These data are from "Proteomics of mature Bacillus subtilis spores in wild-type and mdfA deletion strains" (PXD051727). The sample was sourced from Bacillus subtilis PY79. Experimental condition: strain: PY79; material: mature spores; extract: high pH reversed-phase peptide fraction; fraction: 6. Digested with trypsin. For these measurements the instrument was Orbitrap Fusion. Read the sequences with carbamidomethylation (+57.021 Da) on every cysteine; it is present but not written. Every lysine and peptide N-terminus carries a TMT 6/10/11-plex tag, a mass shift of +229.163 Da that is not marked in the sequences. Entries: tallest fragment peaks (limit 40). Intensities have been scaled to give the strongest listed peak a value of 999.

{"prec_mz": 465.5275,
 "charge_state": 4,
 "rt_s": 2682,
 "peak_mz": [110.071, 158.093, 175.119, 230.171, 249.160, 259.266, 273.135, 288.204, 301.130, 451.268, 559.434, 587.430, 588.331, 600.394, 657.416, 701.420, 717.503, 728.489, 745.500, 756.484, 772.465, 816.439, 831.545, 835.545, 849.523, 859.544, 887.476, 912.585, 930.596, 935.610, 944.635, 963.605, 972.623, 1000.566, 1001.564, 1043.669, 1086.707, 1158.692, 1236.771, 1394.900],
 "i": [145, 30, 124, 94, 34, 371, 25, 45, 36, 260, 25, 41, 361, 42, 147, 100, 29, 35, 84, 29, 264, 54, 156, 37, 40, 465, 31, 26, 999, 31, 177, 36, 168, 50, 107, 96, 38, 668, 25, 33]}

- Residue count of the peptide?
  It contains 12 residues.

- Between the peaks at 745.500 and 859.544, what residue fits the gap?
  Gap of 114.044 observed, consistent with residue mass 114.043 for asparagine (N).

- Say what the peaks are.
  y1 +R (175.119) | y2 +I (288.204) | y3 +Y (451.268) | y4 +H (588.331) | y6 +DI (816.439) | y7 +A (887.476) | y8 +L (1000.566) | b1 +K (587.430) | b3 +AS (745.500) | b4 +N (859.544) | b5 +L (972.623) | b6 +A (1043.669) | b7 +D (1158.692) | y1-NH3 (158.093) | a1 (559.434) | a3 (717.503) | a4 (831.545) | a5 (944.635) | int(HY-CO) (273.135) | int(HY) (301.130) | Imm-H (110.071) | cleaved tag (230.171)

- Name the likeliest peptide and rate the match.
  KASNLADIHYIR
Estimated probability: 99%

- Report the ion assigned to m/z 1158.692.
  The peak at m/z 1158.692 is the ion b7, which here means the first 7 residues (KASNLAD), charge 1+.